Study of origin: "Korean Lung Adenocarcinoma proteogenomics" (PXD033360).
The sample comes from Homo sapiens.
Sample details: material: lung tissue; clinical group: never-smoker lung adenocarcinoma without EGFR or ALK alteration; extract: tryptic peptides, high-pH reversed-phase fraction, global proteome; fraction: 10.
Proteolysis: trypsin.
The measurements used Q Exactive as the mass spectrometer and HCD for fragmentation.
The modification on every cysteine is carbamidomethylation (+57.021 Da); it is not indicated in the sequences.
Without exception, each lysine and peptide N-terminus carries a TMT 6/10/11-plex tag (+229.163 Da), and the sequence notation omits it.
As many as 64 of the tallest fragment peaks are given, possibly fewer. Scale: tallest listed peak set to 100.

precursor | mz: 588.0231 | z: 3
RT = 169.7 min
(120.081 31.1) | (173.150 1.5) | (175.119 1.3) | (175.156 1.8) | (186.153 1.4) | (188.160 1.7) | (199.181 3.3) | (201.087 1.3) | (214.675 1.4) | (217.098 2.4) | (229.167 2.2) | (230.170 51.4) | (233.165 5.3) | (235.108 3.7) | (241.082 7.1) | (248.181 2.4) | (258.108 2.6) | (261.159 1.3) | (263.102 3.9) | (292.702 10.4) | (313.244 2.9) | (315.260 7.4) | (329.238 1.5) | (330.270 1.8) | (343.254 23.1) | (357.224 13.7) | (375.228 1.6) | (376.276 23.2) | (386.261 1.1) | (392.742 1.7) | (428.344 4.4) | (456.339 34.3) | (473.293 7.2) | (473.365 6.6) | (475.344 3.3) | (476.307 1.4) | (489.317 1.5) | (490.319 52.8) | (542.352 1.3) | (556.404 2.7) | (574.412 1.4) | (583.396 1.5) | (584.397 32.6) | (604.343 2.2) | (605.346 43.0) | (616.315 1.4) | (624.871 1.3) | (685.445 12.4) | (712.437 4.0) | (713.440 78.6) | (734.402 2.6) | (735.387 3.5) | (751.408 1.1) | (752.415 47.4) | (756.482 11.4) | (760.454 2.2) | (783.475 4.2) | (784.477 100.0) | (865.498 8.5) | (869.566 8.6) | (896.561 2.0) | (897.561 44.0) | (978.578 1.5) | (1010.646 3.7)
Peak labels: 376.276: y1; 490.319: y2; 605.346: y3; 752.415: y4; 865.498: y5; 978.578: y6; 343.254: b1; 456.339: b2; 584.397: b3; 713.440: b4; 784.477: b5; 897.561: b6; 1010.646: b7; 473.293: y2-NH3; 734.402: y4-H2O; 735.387: y4-NH3; 315.260: a1; 428.344: a2; 556.404: a3; 685.445: a4; 756.482: a5; 869.566: a6; 201.087: int. EA; 233.165: int. IF-CO; 235.108: int. FD-CO; 258.108: int. QE; 261.159: int. IF; 263.102: int. FD; 120.081: imm(F); 230.170: cleaved tag
Possible sequences: {"LIQEALIFDNK": 0.99}
Molecular formula: C76[13C]8H138N16[15N]2O22
Calculated monoisotopic mass: 1761.0442 Da
Mass error: +1.8 ppm
Share of listed intensity explained: 87%
Bond coverage: 10 of 10
Measured neutral mass: 1761.047 Da
Residues whose order the peaks leave open: none